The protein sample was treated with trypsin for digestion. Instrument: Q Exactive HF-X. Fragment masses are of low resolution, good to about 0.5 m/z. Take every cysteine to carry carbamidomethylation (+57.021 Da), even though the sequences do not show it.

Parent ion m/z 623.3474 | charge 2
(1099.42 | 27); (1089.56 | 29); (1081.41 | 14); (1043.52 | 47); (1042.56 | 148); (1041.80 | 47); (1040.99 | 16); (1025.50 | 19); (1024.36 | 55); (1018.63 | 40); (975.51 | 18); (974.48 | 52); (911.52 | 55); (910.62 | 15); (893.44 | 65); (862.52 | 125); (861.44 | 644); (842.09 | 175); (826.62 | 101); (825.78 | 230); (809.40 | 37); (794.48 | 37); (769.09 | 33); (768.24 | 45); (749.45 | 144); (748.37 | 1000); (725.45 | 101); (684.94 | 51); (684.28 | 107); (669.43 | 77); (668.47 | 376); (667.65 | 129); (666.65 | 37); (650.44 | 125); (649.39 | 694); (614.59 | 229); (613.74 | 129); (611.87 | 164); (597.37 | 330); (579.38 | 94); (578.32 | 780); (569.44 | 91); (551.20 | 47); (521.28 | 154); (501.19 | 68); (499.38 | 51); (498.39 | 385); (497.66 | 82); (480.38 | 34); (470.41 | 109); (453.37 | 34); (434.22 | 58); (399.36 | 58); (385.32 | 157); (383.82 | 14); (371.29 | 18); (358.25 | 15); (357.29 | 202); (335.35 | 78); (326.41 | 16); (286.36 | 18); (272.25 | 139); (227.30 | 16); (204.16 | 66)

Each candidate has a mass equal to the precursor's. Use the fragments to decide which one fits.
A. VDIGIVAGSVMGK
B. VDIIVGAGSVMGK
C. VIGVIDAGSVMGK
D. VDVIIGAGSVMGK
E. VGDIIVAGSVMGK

Best fit: E
b and y ions matched: 16 for A, 12 for B, 12 for C, 12 for D and 19 for E.

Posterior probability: 0.99
Ion assignments: 204.16: y2 | 272.25: b3 | 357.29: a4 | 385.32: b4 | 434.22: y4 | 470.41: a5 | 480.38: b5-H2O | 498.39: b5 | 499.38: b5 isotope | 521.28: y5 | 578.32: y6 | 597.37: b6 | 614.59: precursor-H2O++ | 649.39: y7 | 668.47: b7 | 669.43: b7 isotope | 725.45: b8 | 748.37: y8 | 749.45: y8 isotope | 794.48: b9-H2O | 861.44: y9 | 862.52: y9 isotope | 893.44: b10-H2O | 911.52: b10 | 974.48: y10 | 975.51: y10 isotope | 1042.56: b11 | 1043.52: b11 isotope | 1089.56: y11